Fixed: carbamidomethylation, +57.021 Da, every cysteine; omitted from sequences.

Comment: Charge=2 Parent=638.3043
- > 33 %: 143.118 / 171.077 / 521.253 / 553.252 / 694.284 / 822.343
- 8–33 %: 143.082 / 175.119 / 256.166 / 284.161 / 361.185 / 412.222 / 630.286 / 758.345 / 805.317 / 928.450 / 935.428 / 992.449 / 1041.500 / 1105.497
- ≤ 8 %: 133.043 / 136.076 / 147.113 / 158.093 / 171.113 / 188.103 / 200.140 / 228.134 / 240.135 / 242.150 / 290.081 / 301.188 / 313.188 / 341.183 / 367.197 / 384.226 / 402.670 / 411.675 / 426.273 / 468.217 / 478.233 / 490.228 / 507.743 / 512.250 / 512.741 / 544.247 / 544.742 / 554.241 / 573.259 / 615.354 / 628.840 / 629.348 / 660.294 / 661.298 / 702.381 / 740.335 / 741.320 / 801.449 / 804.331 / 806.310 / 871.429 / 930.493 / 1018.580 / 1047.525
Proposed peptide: GLP[Oxidation]GIQGM[Oxidation]EGER (probable)
Mods: oxidation on P3 and oxidation on M8 | Elemental formula: C51H86N16O20S | Monoisotopic mass: 1274.5925 Da | Error: +1.2 ppm | Backbone bonds with an ion: 8 of 11 | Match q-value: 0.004 | Precursor neutral mass: 1274.594 Da
Peak labels:
143.082 → int P[Oxidation]G-CO
143.118 → a2
158.093 → y1-NH3
171.077 → int P[Oxidation]G
171.113 → b2
175.119 → y1
242.150 → int IQ
256.166 → a3
284.161 → b3
313.188 → a4
341.183 → b4
361.185 → y3
402.670 → y7-H2O^2
411.675 → y7^2
412.222 → int P[Oxidation]GIQ
468.217 → y8^2
490.228 → y4
521.253 → y10-CH4SO^2
544.247 → y10-H2O^2
544.742 → y10-NH3^2
553.252 → y10^2
630.286 → y6-CH4SO
694.284 → y6
758.345 → y7-CH4SO
804.331 → y7-H2O
805.317 → y7-NH3
822.343 → y7
871.429 → y8-CH4SO
928.450 → y9-CH4SO
935.428 → y8
992.449 → y9
1041.500 → y10-CH4SO
1105.497 → y10

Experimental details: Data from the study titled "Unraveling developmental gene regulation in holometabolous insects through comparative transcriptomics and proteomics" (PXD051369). Source organism: Bombyx mori. Recorded for this sample: material: whole animal; time: pupa, day 3 post-pupation; stage: pupa. Peptides were produced with trypsin as the protease. The measurements used Orbitrap Exploris 480 as the mass spectrometer and HCD for fragmentation.